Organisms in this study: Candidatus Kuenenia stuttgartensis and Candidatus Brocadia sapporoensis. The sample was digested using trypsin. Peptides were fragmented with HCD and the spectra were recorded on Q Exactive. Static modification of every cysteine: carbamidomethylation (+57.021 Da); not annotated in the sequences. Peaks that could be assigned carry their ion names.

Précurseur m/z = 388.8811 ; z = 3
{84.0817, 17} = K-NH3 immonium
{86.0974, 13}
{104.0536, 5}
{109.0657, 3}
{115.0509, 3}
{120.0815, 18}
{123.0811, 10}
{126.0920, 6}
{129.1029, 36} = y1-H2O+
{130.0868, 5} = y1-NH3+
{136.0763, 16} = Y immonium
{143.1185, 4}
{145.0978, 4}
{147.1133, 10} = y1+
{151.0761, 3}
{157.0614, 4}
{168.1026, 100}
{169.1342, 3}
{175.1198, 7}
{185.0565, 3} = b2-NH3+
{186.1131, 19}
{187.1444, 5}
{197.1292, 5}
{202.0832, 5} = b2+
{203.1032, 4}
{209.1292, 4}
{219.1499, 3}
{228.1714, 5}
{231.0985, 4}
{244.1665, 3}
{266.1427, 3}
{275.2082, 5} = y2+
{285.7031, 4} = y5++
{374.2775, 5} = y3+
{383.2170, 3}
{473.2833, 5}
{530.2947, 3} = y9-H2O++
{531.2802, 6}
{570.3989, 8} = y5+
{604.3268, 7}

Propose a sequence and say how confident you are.
SNTEYPVVKK (prob. 0.99)

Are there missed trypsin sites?
After K9; 1 in total.

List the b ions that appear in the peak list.
b2.

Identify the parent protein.
Putative small heat shock protein (hsp, Q1PVQ3, Kuenenia stuttgartiensis), residues 2 to 11.